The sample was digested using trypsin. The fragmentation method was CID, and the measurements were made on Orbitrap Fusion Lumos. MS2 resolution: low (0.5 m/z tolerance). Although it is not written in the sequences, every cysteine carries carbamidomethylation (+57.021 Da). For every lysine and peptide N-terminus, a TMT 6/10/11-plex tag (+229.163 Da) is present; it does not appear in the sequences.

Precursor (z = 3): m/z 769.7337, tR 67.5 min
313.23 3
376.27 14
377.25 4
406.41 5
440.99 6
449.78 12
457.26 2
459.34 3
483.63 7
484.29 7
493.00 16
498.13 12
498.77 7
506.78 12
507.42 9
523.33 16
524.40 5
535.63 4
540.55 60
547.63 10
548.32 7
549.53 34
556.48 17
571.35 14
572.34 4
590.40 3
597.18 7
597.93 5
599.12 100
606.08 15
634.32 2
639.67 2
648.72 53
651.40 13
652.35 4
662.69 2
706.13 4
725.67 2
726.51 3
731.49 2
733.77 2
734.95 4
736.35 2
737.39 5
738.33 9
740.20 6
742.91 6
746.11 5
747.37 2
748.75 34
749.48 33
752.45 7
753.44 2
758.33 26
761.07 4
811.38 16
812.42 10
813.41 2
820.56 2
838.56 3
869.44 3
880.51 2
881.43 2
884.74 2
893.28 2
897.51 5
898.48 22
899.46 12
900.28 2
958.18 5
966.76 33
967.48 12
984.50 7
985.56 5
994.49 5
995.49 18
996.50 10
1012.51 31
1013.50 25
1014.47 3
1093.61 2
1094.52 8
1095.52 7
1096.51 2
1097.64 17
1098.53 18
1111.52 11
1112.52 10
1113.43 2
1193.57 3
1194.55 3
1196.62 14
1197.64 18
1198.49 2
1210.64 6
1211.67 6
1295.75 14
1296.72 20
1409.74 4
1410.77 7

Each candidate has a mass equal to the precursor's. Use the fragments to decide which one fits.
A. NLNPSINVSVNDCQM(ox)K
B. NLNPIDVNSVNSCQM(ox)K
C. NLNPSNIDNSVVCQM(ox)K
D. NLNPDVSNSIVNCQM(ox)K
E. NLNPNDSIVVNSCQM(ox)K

Option: E; peptide: NLNPNDSIVVNSCQM(ox)K.

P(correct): 99%
Annotation: 376.27 is y1; 377.25 is y1 iso1; 457.26 is b2; 493.00 is b7++; 506.78 is y6++; 523.33 is y2; 524.40 is y2 iso1; 540.55 is b8-H2O++; 549.53 is b8++; 556.48 is y7++; 571.35 is b3; 572.34 is b3 iso1; 599.12 is b9++; 606.08 is y8++; 634.32 is y3-NH3; 648.72 is b10++; 651.40 is y3; 652.35 is y3 iso1; 748.75 is b12++; 811.38 is y4; 812.42 is y4 iso1; 881.43 is y5-NH3; 897.51 is b6; 898.48 is y5; 899.46 is y5 iso1; 966.76 is b15++; 967.48 is b7-NH3; 984.50 is b7; 985.56 is b7 iso1; 994.49 is y6-H2O; 995.49 is y6-NH3; 996.50 is y6-NH3 iso1; 1012.51 is y6; 1013.50 is y6 iso1; 1093.61 is y7-H2O; 1094.52 is y7-NH3; 1097.64 is b8; 1111.52 is y7; 1193.57 is y8-NH3; 1196.62 is b9; 1210.64 is y8; 1211.67 is y8 iso1; 1295.75 is b10; 1409.74 is b11; 1410.77 is y10